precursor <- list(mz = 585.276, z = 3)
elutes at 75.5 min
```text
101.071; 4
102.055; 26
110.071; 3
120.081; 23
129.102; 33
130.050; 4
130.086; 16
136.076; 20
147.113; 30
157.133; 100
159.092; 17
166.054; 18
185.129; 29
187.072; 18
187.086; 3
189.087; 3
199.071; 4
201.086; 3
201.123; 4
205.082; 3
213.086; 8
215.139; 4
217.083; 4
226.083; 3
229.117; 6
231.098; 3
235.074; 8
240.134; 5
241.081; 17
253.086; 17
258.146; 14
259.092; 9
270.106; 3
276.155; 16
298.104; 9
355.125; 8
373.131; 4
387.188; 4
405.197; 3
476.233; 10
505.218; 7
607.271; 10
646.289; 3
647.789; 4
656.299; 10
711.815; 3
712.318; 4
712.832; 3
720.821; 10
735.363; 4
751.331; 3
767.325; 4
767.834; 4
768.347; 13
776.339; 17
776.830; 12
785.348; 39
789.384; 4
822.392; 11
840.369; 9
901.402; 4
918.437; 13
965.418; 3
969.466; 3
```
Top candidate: AIEENNNFSKMAEEK
Certainty: leaning, 75%
Close rivals: ALEENNNFSKMAEEK (doubtful, 20%)
Explained peaks (first sequence):
mz,ion
147.11,y1
276.16,y2
405.20,y3
476.23,y4
607.27,y5
735.36,y6
822.39,y7
969.47,y8
656.30,y11++
720.82,y12++
185.13,b2
785.35,b7
129.10,y1-H2O
130.09,y1-NH3
258.15,y2-H2O
387.19,y3-H2O
647.79,y11-NH3++
711.82,y12-H2O++
712.32,y12-NH3++
776.34,y13-H2O++
776.83,y13-NH3++
767.33,b7-H2O
157.13,a2
201.09,internal AE
231.10,internal EE-CO
241.08,internal EE-H2O
259.09,internal EE
355.13,internal EEN-H2O
373.13,internal EEN
102.06,E immonium
120.08,F immonium

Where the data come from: The sample comes from Homo sapiens. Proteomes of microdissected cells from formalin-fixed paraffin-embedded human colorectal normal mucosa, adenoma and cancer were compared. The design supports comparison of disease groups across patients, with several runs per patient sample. The sample: material: colorectal tissue, microdissected cells (FFPE); clinical group: adenoma. Enzyme used for proteolysis: trypsin. Fragment ions were generated by HCD.